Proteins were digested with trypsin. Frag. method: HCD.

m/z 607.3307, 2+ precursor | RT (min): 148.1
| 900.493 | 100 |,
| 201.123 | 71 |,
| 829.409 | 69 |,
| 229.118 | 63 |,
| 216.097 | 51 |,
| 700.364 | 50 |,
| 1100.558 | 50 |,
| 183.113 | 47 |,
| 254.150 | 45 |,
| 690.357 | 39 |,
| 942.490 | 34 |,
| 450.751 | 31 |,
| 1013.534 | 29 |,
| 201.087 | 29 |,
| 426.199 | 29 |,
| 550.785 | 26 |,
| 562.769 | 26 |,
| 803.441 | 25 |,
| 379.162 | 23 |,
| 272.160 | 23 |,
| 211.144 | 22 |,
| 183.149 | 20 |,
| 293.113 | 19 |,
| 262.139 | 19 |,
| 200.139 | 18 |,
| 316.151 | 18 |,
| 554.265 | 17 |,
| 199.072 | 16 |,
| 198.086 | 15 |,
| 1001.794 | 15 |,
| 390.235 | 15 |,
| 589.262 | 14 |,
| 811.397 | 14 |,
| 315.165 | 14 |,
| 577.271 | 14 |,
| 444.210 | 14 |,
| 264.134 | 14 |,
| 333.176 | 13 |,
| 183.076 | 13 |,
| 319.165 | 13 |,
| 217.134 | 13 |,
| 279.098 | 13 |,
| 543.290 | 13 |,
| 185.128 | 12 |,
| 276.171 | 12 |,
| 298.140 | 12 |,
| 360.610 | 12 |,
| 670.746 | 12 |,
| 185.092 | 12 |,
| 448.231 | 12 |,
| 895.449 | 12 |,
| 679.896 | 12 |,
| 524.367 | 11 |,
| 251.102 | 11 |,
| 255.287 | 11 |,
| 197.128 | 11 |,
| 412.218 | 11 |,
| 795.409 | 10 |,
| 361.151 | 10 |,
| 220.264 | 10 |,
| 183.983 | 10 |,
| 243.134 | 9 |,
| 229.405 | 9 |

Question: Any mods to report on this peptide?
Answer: No, none to report.

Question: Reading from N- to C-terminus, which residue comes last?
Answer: R (arginine).

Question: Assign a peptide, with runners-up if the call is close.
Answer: EALPLLESWR
ID confidence: secure
Close rivals: none

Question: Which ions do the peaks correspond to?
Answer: 183.076 [b2-H2O], 201.087 [b2], 448.231 [y3], 450.751 [y7(2+)], 577.271 [y4], 690.357 [y5], 803.441 [y6], 900.493 [y7]

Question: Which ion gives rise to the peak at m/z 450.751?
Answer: You are looking at y7(2+) at m/z 450.751, which corresponds to the last 7 residues (PLLESWR), charge 2+.

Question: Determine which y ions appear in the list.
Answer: y3, y4, y5, y6 and y7.

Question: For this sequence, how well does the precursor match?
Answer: The m/z should be 607.3324 in theory, so the error is -2.8 ppm.

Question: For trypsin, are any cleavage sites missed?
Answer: No missed sites.